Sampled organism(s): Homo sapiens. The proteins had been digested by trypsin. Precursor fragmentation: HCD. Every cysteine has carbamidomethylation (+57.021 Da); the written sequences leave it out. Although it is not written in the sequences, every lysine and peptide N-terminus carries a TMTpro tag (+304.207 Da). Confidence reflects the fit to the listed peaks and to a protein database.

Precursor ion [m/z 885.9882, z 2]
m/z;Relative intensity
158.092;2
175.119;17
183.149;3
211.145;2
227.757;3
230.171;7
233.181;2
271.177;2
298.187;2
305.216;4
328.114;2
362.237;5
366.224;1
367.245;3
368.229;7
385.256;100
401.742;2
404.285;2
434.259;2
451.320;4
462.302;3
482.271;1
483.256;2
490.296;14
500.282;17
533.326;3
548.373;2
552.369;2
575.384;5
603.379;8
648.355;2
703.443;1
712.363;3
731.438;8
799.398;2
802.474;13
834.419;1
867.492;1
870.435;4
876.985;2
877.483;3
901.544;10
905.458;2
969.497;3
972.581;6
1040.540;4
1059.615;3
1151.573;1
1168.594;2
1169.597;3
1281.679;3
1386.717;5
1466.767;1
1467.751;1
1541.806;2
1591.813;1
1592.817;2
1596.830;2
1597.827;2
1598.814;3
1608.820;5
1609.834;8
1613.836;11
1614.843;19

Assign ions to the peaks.
158.092 → y1-NH3
175.119 → y1
183.149 → int. PI-CO
211.145 → int. PI
271.177 → y2-NH3
305.216 → tag ion
328.114 → int. PDD
362.237 → b1
367.245 → y3-H2O
368.229 → y3-NH3
385.256 → y3
462.302 → a2
482.271 → y4-H2O
483.256 → y4-NH3
490.296 → b2
500.282 → y4
575.384 → a3
603.379 → b3
703.443 → a4
712.363 → y6
731.438 → b4
799.398 → y7
802.474 → b5
870.435 → y8
876.985 → parent-H2O++
877.483 → parent-NH3++
901.544 → b6
969.497 → y9
972.581 → b7
1040.540 → y10
1059.615 → b8
1151.573 → y11-NH3
1168.594 → y11
1169.597 → y11 iso1
1281.679 → y12
1386.717 → b11

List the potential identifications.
{"GQIQAVASPDDPIR": 0.99}

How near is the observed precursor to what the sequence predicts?
The calculated value is m/z 885.9871, and the resulting error is +1.2 ppm.

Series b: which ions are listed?
b1, b2, b3, b4, b5, b6, b7, b8 and b11.

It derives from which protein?
T-complex protein 11-like protein 1 (TCP11L1, Q9NUJ3), residues 426 to 439.

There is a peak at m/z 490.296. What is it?
The m/z 490.296 peak is b2, meaning the first 2 residues (GQ), charge 1+.